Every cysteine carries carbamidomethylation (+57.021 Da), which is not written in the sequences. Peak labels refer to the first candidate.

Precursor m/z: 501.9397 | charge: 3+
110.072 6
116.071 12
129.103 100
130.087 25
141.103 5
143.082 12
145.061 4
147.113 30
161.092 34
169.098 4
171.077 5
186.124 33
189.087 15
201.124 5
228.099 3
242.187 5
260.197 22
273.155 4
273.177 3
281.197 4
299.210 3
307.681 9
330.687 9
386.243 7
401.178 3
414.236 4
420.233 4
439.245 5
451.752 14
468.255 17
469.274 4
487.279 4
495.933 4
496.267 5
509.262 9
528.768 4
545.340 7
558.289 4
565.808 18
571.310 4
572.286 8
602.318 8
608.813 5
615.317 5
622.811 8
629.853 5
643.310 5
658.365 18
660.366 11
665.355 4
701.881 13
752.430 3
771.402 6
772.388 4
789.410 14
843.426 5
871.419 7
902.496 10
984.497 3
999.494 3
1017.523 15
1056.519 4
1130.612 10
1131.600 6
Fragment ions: [(147.11, "y1 +K"), (260.20, "y2 +I"), (545.34, "y4 +RE"), (273.18, "y4²⁺"), (660.37, "y5 +D"), (330.69, "y5²⁺"), (789.41, "y6 +E"), (902.50, "y7 +I"), (451.75, "y7²⁺"), (1017.52, "y8 +D"), (509.26, "y8²⁺"), (1130.61, "y9 +L"), (565.81, "y9²⁺"), (629.85, "y10²⁺ +K"), (658.37, "y11²⁺ +G"), (439.25, "y11³⁺"), (701.88, "y12²⁺ +S"), (468.26, "y12³⁺"), (189.09, "b2 +TS"), (602.32, "b6"), (558.29, "b10²⁺"), (622.81, "b11²⁺ +E"), (129.10, "y1-H2O"), (130.09, "y1-NH3"), (242.19, "y2-H2O"), (771.40, "y6-H2O"), (772.39, "y6-NH3"), (171.08, "b2-H2O"), (228.10, "b3-H2O"), (469.27, "b5-H2O"), (161.09, "a2"), (495.93, "precursor-H2O³⁺"), (496.27, "precursor-NH3³⁺"), (145.06, "SG internal"), (186.12, "GK internal"), (273.16, "SGK internal"), (299.21, "GKL internal"), (386.24, "SGKL internal"), (401.18, "EDR internal"), (414.24, "GKLD internal")]
Ranked matches:
* TSGKLDIEDREIK, 0.99
Modified residues: none
Chemical formula: C63H110N18O24
Monoisotopic mass: 1502.7940 Da
Mass error: +2.1 ppm
Backbone bonds with an ion: 12 of 12
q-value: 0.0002
Residues the ladder does not order: none

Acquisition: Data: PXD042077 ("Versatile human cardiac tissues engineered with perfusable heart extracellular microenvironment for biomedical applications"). Organism: Sus scrofa domesticus. Experimental condition: material: decellularized heart extracellular matrix hydrogel. The proteins had been digested by trypsin. Acquired on Q Exactive HF with HCD.